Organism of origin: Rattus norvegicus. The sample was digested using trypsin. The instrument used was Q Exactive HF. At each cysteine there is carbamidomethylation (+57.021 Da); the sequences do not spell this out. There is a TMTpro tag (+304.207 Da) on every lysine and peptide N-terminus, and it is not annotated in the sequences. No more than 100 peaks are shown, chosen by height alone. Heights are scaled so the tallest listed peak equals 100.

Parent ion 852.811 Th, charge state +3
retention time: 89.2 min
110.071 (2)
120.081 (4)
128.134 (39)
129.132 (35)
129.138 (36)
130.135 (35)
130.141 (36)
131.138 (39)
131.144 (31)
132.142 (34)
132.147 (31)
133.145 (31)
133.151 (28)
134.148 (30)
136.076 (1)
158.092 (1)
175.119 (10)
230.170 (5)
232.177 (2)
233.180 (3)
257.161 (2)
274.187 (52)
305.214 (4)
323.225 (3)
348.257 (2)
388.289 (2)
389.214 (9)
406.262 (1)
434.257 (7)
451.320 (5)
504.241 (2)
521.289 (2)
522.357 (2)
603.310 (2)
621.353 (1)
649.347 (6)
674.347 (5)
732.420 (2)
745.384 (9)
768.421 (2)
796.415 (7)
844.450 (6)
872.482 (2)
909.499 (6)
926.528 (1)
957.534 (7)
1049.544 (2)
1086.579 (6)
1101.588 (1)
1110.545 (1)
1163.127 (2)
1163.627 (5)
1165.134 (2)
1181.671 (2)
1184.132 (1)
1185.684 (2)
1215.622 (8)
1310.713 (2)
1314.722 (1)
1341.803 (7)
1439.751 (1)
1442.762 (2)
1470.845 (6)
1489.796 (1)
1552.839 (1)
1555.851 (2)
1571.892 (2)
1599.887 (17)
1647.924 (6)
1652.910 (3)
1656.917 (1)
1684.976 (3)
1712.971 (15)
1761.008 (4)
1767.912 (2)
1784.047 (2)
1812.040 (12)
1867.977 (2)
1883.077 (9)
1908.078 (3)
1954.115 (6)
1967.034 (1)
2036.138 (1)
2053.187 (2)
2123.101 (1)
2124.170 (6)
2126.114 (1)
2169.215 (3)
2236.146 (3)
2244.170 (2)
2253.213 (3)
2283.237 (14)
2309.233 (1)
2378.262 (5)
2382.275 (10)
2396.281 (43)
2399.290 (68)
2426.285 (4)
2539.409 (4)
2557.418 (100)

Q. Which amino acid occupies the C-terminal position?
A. R = arginine.

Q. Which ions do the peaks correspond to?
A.
175.119,y1 +R
274.187,y2 +V
389.214,y3 +D
504.241,y4 +D
603.310,y5 +V
674.347,y6 +A
745.384,y7 +A
844.450,y8 +V
957.534,y9 +L
1086.579,y10 +E
1215.622,y11 +E
1647.924,y12 +K
1761.008,y13 +L
1908.078,y14 +F
2036.138,y15 +Q
434.257,b1 +E
521.289,b2 +S
649.347,b3 +Q
796.415,b4 +F
909.499,b5 +L
1341.803,b6 +K
1470.845,b7 +E
1599.887,b8 +E
1712.971,b9 +L
1812.040,b10 +V
1883.077,b11 +A
1954.115,b12 +A
2053.187,b13 +V
2283.237,b15 +DD
158.092,y1-NH3
257.161,y2-NH3
406.262,a1
621.353,a3
768.421,a4
1571.892,a8
1684.976,a9
1784.047,a10
120.081,immonium F
305.214,intact tag
128.134,reporter
129.132,reporter
129.138,reporter
130.135,reporter
130.141,reporter
131.138,reporter
131.144,reporter
132.142,reporter
132.147,reporter
133.145,reporter
133.151,reporter
134.148,reporter

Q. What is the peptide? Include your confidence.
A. ESQFLKEELVAAVDDVR
ID confidence: 99%

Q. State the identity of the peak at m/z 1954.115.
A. The ion b12 accounts for m/z 1954.115: the first 12 residues (ESQFLKEELVAA), charge 1+.

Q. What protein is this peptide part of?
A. Catenin alpha-1 (Ctnna1, Q5U302), residues 96 to 112; it is shared, with other genes numbering 1.

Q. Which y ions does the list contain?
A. y1, y2, y3, y4, y5, y6, y7, y8, y9, y10, y11, y12, y13, y14 and y15.